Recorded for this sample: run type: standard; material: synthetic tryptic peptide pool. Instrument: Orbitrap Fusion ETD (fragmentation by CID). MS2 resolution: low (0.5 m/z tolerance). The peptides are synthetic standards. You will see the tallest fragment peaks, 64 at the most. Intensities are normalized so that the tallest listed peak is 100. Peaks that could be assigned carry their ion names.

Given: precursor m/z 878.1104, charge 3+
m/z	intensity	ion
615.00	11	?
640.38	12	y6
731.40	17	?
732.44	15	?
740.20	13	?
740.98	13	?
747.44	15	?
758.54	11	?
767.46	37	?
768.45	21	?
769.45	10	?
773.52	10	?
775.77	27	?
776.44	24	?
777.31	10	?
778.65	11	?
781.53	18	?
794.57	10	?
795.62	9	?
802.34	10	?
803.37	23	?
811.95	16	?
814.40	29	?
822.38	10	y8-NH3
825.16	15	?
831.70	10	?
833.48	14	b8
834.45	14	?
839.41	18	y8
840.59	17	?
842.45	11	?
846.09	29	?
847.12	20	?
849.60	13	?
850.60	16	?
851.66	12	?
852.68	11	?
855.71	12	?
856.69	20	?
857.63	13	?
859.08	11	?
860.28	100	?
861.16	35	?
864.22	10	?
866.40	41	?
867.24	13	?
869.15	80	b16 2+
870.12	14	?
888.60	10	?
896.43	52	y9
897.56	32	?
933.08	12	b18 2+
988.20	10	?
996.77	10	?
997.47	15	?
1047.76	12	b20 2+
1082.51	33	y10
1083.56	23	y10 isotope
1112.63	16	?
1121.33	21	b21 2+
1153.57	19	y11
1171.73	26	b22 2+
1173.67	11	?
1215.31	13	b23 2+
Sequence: QNAPHITATPTSFLAWGAQTFTSGK (firm)
Molecular formula: C119H178N32O36; Order taken from the database: Q1-A8, T9-L14, G24-K25